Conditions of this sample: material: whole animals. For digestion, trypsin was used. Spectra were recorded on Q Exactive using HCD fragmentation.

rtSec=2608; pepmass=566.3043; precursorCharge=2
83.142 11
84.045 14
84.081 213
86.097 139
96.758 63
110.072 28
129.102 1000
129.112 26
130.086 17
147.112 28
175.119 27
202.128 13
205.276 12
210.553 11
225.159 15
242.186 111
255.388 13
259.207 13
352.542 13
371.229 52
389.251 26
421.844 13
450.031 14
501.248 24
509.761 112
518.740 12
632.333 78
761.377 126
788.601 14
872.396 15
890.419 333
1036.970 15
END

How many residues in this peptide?
The peptide is 9 residues long.

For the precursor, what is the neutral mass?
In daltons, 1130.594, from (m/z − 1.00728) × 2.

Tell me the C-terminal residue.
Arginine (R)

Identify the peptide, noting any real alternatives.
LKEENETLR [99%]

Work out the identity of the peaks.
ion	m/z
imm. E-H2O	84.045
imm. K-NH3	84.081
imm. L/I	86.097
imm. R	129.112
y1	175.119
b2-NH3	225.159
b2	242.186
b3	371.229
y3	389.251
y8-NH3++	501.248
y8++	509.761
y5	632.333
y6	761.377
y7	890.419